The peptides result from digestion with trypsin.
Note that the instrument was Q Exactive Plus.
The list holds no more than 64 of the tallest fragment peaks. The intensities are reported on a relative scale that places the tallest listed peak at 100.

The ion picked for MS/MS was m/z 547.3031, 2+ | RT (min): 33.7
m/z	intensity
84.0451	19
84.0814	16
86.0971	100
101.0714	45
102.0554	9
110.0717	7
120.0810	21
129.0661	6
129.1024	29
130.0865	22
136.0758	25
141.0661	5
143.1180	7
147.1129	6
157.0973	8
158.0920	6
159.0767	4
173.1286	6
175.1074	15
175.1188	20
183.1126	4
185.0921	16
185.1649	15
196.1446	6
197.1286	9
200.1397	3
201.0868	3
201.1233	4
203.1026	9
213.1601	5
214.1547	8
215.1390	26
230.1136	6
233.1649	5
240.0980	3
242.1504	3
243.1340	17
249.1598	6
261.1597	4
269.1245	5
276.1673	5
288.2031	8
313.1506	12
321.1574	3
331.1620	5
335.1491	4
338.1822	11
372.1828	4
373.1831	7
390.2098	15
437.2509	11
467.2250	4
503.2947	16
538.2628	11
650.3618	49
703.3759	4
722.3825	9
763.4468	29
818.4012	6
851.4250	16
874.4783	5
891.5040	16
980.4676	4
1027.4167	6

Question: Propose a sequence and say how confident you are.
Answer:
* TTQIFINTR | high, 99%

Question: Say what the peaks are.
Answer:
84.05: imm. Q-NH3
86.10: imm. L/I
101.07: imm. Q
120.08: imm. F
158.09: y1-NH3
175.11: a2
175.12: y1
185.09: b2-H2O
203.10: b2
214.15: int. QI-CO
230.11: int. TQ
233.16: int. IF-CO
242.15: int. QI
261.16: int. IF
276.17: y2
313.15: b3-H2O
331.16: b3
373.18: y3-NH3
390.21: y3
437.25: y7-H2O^2
503.29: y4
650.36: y5
763.45: y6
874.48: y7-NH3
891.50: y7
Likely interfering peptide: LEEALAEYR (2+, m/z 547.28): b2 243.13, y2 338.18, y3 467.23, y4 538.26, y6 722.38, y7 851.43, y8 980.47